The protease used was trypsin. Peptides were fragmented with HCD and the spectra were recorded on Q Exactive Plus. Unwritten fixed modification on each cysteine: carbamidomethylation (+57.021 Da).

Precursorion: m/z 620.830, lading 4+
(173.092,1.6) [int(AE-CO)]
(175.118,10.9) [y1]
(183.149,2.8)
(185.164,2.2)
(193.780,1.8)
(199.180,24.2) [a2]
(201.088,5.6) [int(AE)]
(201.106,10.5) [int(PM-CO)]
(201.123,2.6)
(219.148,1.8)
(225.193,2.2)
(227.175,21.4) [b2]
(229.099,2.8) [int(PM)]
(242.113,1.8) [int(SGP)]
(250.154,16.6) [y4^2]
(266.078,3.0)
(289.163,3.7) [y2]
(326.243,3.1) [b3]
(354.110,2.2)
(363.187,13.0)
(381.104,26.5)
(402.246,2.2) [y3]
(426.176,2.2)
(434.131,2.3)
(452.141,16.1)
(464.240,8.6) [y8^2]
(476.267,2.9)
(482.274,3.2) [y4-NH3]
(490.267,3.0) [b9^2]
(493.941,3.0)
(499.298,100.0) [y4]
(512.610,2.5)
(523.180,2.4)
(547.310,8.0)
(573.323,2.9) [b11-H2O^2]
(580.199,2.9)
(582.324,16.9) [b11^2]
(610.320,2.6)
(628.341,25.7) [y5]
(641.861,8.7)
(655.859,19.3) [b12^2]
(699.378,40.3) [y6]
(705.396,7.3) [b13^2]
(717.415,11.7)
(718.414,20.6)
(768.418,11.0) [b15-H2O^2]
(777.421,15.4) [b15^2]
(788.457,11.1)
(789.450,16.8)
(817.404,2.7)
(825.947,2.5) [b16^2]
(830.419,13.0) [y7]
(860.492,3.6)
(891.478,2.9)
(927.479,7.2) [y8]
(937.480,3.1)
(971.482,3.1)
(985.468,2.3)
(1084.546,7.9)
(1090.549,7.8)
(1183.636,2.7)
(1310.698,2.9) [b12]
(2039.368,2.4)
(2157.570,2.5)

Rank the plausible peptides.
LLVDKGHTDIAFVSGPMAEPINR, probability 99%

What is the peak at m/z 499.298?
The signal at m/z 499.298 corresponds to y4, namely the last 4 residues (PINR), charge 1+.

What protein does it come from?
Catabolite control protein A (ccpA, P25144, Bacillus subtilis), residues 172 to 194.

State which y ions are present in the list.
y1, y2, y3, y4, y5, y6, y7 and y8.

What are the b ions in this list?
b2, b3, b9, b11, b12, b13, b15 and b16.